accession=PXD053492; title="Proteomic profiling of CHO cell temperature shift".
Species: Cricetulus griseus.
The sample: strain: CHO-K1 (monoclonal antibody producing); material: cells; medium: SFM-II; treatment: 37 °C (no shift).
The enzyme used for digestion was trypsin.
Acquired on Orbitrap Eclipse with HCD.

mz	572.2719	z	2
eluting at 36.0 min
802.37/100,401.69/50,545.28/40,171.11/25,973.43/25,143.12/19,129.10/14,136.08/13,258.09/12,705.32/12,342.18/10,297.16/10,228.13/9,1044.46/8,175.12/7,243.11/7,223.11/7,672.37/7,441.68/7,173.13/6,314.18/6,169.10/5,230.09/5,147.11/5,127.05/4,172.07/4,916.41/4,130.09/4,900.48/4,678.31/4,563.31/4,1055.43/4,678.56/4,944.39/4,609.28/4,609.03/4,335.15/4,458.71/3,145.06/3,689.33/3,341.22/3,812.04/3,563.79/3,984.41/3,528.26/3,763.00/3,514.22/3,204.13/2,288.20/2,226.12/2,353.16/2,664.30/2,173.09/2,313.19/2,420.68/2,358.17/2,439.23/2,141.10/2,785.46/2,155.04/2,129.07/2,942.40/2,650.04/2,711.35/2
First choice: VAGNPC[+57.0215]PIC[+57.0215]R
Conf.: 99%
Molecular formula: C46H78N16O14S2
Precursor mass error: -2.8 ppm
Matched intensity: 69%
Cleavages seen: 8 of 9
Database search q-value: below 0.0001
Measured neutral mass: 1142.529 Da
Order not shown by the fragments: P7-I8
Fragment ions: internal AG at 129.07, a2 at 143.12, b2 at 171.11, internal GN at 172.07, y1 at 175.12, b3 at 228.13, internal PC[+57.0215]-CO at 230.09, internal AGN at 243.11, internal PC[+57.0215] at 258.09, a4 at 314.18, y2 at 335.15, b4 at 342.18, y5 2+ at 353.16, y6 2+ at 401.69, b5 at 439.23, y7 2+ at 458.71, y9-NH3 2+ at 514.22, y4-NH3 at 528.26, y4 at 545.28, y5 at 705.32, y6 at 802.37, y7 at 916.41, y8 at 973.43, y9 at 1044.46